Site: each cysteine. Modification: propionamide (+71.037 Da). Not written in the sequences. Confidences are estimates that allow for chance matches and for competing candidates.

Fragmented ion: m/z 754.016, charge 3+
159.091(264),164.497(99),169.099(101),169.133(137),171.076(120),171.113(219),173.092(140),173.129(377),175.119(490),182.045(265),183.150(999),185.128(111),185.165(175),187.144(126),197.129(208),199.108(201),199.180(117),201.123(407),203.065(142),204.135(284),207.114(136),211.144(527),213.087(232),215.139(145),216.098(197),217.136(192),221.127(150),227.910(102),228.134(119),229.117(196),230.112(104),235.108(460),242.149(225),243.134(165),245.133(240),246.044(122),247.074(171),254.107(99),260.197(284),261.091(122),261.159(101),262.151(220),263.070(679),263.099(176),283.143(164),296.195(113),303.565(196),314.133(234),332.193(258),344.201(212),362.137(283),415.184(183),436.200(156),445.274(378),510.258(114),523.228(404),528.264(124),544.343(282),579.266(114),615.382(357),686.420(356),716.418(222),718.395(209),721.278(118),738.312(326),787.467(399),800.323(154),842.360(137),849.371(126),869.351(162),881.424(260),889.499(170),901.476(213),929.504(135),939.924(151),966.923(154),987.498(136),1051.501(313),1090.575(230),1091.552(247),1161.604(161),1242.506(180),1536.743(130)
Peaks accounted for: 204.135 -> y2, 242.149 -> internal AAV, 263.070 -> b2, 332.193 -> y3, 362.137 -> b3, 445.274 -> y4, 544.343 -> y5, 615.382 -> y6, 686.420 -> y7, 721.278 -> b6-NH3, 738.312 -> b6, 787.467 -> y8, 869.351 -> b7, 1090.575 -> y11, 1161.604 -> y12
Peptide candidates:
* DM[Oxidation]VTQFMETADSTTAAVLQGK (90%)
Mods: oxidation on M2; Molecular formula: C94H154N24O36S2; Theoretical neutral mass: 2259.0399 Da; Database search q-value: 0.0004; Source protein: Microtubule actin crosslinking factor 1 (MACF1, A0AAA9T0L5); Location: 4171-4191; Protein's organism: Bos taurus; Neutral mass: 2259.026 Da; Order taken from the database: D1-M2, T4-F6, E8-T9, D11-T13, G20-K21

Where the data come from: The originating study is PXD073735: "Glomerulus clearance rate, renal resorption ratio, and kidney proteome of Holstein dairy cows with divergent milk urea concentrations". Material from Bos taurus was analysed. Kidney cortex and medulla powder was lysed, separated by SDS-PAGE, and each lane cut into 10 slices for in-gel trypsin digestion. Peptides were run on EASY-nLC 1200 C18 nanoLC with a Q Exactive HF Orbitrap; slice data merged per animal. Sample details: strain: German Holstein; material: kidney cortex and medulla; medium: total mixed ration, 15% crude protein. Protease: trypsin. For these measurements the instrument was Q Exactive HF.